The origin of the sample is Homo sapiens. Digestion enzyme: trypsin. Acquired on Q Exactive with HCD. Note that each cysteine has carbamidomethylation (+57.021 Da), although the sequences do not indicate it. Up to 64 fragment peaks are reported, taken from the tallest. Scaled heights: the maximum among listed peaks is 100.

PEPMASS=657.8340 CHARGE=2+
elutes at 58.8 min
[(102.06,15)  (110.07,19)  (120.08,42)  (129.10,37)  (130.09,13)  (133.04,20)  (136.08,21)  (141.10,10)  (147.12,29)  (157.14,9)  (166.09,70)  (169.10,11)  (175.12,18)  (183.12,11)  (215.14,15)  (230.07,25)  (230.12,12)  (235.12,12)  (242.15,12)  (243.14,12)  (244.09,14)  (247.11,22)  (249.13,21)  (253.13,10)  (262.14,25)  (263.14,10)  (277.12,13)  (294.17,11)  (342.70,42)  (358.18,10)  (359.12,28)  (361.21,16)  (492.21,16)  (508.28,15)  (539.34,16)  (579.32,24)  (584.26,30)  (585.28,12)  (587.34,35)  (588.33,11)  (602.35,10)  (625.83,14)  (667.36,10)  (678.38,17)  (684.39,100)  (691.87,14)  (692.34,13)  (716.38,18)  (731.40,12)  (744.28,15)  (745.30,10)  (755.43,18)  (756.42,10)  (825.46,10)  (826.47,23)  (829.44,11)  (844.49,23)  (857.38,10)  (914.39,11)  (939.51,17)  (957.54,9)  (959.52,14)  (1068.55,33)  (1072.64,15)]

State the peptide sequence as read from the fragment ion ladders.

The precursor at m/z 657.8340 with charge 2+ has a neutral mass of 1313.653 Da.

Take water plus a proton (19.018) as the start and read the y series from the C-terminus:
y1 147.12: +128.10 = K
y2 262.14: +115.02 = D
y3 361.21: +99.07 = V
y4 508.28: +147.07 = F
y5 579.32: +71.04 = A
y6 678.38: +99.06 = V
y7 825.46: +147.08 = F
y8 939.51: +114.05 = N
y9 1068.55: +129.04 = E
MH+ exceeds the last y ion by 246.11, corresponding to possibly M(+15.99) + V (order not shown)

These singly charged ions give only part of the sequence: [246.11]ENFVAFVDK.

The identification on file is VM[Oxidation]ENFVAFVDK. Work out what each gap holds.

- VM[Oxidation]: calculated 246.104, observed 246.11
Its calculated mass is 1313.633 Da, and the precursor gives 1313.653.

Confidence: very strong, 99%
Interpreted peaks:
ion	m/z
y1	147.12
y2	262.14
y3	361.21
y4	508.28
y5	579.32
y6	678.38
y7	825.46
y8	939.51
y9	1068.55
b2	247.11
y1-H2O	129.10
y1-NH3	130.09
b2-CH4SO	183.12
precursor-CH4SO(2+)	625.83
Imm-E	102.06
Imm-F	120.08